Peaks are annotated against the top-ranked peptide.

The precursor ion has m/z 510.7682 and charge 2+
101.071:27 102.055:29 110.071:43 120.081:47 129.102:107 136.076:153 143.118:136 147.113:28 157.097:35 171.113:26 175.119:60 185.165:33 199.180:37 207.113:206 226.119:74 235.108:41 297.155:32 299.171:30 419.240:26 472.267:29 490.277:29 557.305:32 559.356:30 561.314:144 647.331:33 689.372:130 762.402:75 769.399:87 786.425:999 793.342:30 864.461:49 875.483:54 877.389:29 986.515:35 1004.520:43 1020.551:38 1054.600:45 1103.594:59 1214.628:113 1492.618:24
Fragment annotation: 175.119 y_1 | 490.277 y_3 | 561.314 y_4 | 689.372 y_5 | 786.425 y_6 | 235.108 b_2 | 472.267 y_3-H2O | 769.399 y_6-NH3 | 207.113 a_2 | 226.119 internal-PQ | 297.155 internal-PQA | 101.071 imm. Q | 136.076 imm. Y
Assignment: AYPQAW(+15.99)IR
Certainty: moderate
Measured neutral mass: 1019.522 Da

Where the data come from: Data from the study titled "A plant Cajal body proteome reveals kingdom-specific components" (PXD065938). Sample organism: Nicotiana benthamiana. Sample details: material: leaf nuclear fractions and isolated Cajal bodies; extract: fluorescence-activated sorted nuclei and particles, crosslink reversed; method: label-free, Orbitrap Exploris 480, top20 HCD; pooled peak list. The proteins had been digested by trypsin. Fragment m/z values are singly charged equivalents where a charge could be assigned, and as recorded otherwise.